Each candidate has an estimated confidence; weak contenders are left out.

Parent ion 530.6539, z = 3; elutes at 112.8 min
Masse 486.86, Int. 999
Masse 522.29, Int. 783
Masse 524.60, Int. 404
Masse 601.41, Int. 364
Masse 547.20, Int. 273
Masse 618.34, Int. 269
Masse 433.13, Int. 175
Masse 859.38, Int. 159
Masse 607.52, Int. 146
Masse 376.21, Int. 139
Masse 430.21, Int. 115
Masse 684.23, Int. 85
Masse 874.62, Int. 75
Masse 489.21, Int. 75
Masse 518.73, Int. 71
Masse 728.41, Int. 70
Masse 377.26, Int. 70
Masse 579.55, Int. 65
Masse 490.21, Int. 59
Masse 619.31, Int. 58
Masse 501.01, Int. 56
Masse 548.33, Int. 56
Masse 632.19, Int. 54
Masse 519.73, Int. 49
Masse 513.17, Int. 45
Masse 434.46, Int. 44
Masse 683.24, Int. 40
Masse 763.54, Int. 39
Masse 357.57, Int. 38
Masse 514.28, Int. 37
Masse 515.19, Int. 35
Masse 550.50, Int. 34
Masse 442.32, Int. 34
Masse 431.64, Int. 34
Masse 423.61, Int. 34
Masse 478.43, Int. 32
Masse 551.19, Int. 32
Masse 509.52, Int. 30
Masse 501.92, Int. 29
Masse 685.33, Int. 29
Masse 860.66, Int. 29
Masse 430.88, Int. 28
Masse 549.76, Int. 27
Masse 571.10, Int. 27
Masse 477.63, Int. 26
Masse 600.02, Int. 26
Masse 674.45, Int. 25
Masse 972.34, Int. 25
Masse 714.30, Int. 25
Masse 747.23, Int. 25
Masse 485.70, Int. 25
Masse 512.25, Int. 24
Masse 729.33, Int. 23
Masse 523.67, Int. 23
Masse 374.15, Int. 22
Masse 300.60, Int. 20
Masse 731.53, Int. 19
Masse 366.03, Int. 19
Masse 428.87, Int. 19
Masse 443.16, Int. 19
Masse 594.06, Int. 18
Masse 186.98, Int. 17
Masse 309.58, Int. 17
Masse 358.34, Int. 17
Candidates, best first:
- [+229.1629]-LVATNMIANGK[+229.1629] (confidence 0.99)
PTMs: a TMT 6/10/11-plex tag on the N-terminus and a TMT 6/10/11-plex tag on K11 | Molecular formula: C64[13C]8H126N16[15N]2O19S | Theoretical neutral mass: 1588.9376 Da | Measured neutral mass: 1588.940 Da | Order not fixed by the main ion series: L1-V2, A3-N5
Explained peaks: 376.21 -> y1 | 430.21 -> b6^2+ | 431.64 -> y6^2+ | 433.13 -> y2 | 442.32 -> b2 | 486.86 -> b7^2+ | 522.29 -> b8^2+ | 524.60 -> prec-18^3+ | 547.20 -> y3 | 548.33 -> y3 isotope | 607.52 -> b10^2+ | 618.34 -> y4 | 619.31 -> y4 isotope | 728.41 -> b5 | 729.33 -> b5 isotope | 859.38 -> b6 | 972.34 -> b7

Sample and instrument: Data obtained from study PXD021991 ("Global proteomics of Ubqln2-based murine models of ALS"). Species in the dataset: Homo sapiens and Mus musculus. Digestion protease: trypsin. Fragmentation type: CID. Fragments were measured at unit resolution, so match them within 0.5 m/z.